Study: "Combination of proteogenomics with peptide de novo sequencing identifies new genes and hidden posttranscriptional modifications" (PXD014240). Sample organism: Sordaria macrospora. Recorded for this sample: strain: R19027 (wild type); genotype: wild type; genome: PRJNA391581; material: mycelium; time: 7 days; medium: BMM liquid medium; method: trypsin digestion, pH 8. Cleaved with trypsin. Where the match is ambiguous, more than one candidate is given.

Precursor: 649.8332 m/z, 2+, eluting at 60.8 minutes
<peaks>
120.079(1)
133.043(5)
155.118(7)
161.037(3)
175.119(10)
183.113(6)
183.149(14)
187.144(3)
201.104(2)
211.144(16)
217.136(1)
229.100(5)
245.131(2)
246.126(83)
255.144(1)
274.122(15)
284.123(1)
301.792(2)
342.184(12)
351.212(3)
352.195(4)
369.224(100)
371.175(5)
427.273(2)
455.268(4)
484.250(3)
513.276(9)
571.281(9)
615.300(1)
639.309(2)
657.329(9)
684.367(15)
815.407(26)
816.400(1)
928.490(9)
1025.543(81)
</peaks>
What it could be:
1) C(+57.02)LPLMLSDPPR: very high
PTMs: carbamidomethylation on C1 | Molecular formula: C56H95N15O16S2 | Calculated mass: 1297.6523 Da | Mass error: -0.3 ppm | Share of listed intensity explained: 92% | From protein: RNA helicase (SMACR_03227, A0A8S8ZZ79) | Residues: 104-114 | Organism: Sordaria macrospora
Fragment assignments:
| m/z | ion |
|---|---|
| 175.119 | y1 +R |
| 369.224 | y3 +PP |
| 571.281 | y5 +SD |
| 684.367 | y6 +L |
| 928.490 | y8 +LM |
| 1025.543 | y9 +P |
| 513.276 | y9^2 |
| 274.122 | b2 +C(+57.02)L |
| 371.175 | b3 +P |
| 615.300 | b5 +LM |
| 815.407 | b7 +LS |
| 255.144 | y2-17 |
| 351.212 | y3-18 |
| 352.195 | y3-17 |
| 133.043 | a1 |
| 246.126 | a2 |
| 183.149 | internal LP-28 |
| 211.144 | internal LP |
| 217.136 | internal LM-28 |
| 245.131 | internal LM |
| 342.184 | internal PLM |
| 455.268 | internal LPLM |
| 657.329 | internal PLMLSD |